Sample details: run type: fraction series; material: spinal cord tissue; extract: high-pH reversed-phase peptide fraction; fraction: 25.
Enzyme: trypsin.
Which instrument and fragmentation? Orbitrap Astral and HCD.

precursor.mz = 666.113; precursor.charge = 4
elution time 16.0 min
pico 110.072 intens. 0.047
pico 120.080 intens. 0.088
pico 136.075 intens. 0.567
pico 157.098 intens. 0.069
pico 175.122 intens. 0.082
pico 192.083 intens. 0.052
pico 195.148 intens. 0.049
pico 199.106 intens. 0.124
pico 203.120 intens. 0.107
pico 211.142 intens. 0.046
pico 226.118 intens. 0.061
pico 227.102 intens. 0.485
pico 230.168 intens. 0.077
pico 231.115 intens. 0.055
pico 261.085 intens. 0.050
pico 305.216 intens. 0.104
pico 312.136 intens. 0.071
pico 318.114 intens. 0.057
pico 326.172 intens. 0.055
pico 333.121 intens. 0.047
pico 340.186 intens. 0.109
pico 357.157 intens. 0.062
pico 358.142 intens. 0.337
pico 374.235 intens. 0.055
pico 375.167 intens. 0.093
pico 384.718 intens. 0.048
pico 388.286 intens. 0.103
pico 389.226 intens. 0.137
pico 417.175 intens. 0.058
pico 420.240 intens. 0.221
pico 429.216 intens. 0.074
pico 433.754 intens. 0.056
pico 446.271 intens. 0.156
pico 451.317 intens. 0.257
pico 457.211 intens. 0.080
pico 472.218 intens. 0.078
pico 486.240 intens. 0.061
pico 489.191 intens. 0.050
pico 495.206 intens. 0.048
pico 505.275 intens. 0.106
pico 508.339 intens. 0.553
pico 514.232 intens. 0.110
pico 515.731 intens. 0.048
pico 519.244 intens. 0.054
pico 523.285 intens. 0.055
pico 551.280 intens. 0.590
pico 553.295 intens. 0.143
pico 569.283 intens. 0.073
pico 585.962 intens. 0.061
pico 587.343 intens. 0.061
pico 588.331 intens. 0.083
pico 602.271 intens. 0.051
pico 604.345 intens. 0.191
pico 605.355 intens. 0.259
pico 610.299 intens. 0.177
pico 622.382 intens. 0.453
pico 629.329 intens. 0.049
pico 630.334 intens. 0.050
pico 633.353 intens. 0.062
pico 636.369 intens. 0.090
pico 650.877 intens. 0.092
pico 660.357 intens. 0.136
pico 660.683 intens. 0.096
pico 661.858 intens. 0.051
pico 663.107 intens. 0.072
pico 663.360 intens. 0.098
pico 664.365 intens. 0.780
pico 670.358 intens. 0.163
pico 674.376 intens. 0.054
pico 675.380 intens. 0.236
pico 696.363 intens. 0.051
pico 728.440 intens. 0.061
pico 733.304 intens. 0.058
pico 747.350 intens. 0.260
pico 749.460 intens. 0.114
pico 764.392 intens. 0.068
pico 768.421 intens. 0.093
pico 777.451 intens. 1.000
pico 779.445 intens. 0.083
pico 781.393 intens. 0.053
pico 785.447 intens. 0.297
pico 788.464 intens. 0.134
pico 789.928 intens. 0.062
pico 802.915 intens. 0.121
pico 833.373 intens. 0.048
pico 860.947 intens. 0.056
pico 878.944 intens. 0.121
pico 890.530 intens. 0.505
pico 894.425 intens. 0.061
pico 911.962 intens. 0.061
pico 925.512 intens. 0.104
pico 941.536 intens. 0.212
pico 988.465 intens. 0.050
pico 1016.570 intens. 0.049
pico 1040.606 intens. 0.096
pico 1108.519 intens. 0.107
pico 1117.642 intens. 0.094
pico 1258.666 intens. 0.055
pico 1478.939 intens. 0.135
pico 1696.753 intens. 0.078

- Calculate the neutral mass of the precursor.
  Evaluating 4 × (m/z − 1.00728) gives 2660.423 Da.

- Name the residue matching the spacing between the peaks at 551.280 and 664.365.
  For a gap of 113.085, the match is leucine or isoleucine (L/I), with residue mass 113.084.

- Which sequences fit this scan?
    [+304.2071]-DMIILPEMVGSMVGVYNGK[+304.2071] (99%)

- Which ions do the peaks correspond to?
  {"136.08": "immonium Y", "157.10": "int VG", "199.11": "int PE-CO", "203.12": "int MV-CO", "211.14": "int LP", "227.10": "int PE", "231.12": "int MV", "305.22": "cleaved tag", "340.19": "int LPE", "358.14": "int PEM", "375.17": "int MVGS", "384.72": "y4-NH3++", "420.24": "b1", "451.32": "y1", "457.21": "int PEMV", "508.34": "y2", "514.23": "int PEMVG", "523.29": "a2", "551.28": "b2", "605.36": "y3-NH3", "622.38": "y3", "636.37": "a3", "661.86": "p-NH3++++", "664.37": "b3", "764.39": "y12-H2O++", "768.42": "y4-NH3", "777.45": "b4", "785.45": "y4", "890.53": "b5", "941.54": "y6", "1040.61": "y7", "1258.67": "y9"}

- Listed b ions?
  b1, b2, b3, b4 and b5.

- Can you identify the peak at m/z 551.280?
  The signal at m/z 551.280 is annotated b2: the first 2 residues (DM), charge 1+.

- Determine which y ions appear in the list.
  y1, y2, y3, y4, y6, y7 and y9.